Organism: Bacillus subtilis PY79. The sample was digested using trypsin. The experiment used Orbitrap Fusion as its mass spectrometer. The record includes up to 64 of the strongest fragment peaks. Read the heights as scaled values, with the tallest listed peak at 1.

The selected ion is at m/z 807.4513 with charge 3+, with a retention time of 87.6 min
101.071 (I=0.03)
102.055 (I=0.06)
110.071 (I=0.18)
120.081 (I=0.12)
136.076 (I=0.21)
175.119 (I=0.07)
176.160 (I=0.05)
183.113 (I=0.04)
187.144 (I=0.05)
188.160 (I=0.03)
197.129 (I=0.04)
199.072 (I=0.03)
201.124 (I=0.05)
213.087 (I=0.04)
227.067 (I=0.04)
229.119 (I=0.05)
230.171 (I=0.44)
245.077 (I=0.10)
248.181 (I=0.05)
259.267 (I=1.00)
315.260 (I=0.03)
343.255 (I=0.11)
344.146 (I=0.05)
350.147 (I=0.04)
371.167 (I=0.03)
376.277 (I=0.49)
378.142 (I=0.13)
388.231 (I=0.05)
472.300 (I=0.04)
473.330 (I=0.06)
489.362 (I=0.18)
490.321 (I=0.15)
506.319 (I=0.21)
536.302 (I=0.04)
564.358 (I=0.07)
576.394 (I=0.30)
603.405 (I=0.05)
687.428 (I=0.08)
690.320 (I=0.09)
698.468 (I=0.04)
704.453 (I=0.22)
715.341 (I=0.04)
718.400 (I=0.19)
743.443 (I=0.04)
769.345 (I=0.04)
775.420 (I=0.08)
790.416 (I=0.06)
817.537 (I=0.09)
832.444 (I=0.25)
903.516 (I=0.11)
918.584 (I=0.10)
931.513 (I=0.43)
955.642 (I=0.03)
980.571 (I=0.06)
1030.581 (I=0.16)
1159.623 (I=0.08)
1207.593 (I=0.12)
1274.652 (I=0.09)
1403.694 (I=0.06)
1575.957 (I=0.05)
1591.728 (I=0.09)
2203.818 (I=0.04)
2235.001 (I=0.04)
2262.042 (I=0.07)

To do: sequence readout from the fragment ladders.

With m/z 807.4513 and charge 3+, the precursor has a neutral mass of 2419.332 Da.

Stepping through the y ions from the C-terminus, beginning from water plus a proton (19.018):
y1 376.277: +357.259 = K(+229.16)
y2 489.362: +113.085 = L/I
y3 576.394: +87.032 = S
y4 704.453: +128.059 = Q
y5 817.537: +113.084 = L/I
y6 918.584: +101.047 = T
From the end of the y ladder to the whole peptide (MH+): 1501.76 = unidentified residues

b ladder as read from the N-terminus, with a proton (1.007) as the base:
b1 343.255: +342.248 = L/I with the terminal +229.16
b2 506.319: +163.064 = Y
b4 718.400: +212.081 = possibly D + P (order not shown)
b5 775.420: +57.020 = G
b6 832.444: +57.024 = G
b7 931.513: +99.069 = V
b8 1030.581: +99.068 = V
b9 1159.623: +129.042 = E
b10 1274.652: +115.029 = D
b11 1403.694: +129.042 = E

The complement of y 918.584 lies 99.07 from b 1403.694: V

From these steps alone: (+229.16)-LY[212.081]GGVVEDEVTLQSLK(+229.16). Any L could be I.

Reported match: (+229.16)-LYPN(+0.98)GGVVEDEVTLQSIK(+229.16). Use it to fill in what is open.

Gap 212.081 -> PN(+0.98) (212.080)
The peptide's calculated mass is 2419.325 Da.

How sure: 98%
Fragment assignments: 101.071 -> immonium Q, 102.055 -> immonium E, 136.076 -> immonium Y, 183.113 -> int VT-H2O, 201.124 -> int VT, 213.087 -> int PN(+0.98), 227.067 -> int ED-H2O, 229.119 -> int VE, 230.171 -> tag ion, 245.077 -> int ED, 315.260 -> a1, 343.255 -> b1, 344.146 -> int VED, 376.277 -> y1, 489.362 -> y2, 506.319 -> b2, 576.394 -> y3, 687.428 -> y4-NH3, 704.453 -> y4, 718.400 -> b4, 775.420 -> b5, 817.537 -> y5, 832.444 -> b6, 903.516 -> a7, 918.584 -> y6, 931.513 -> b7, 1030.581 -> b8, 1159.623 -> b9, 1274.652 -> b10, 1403.694 -> b11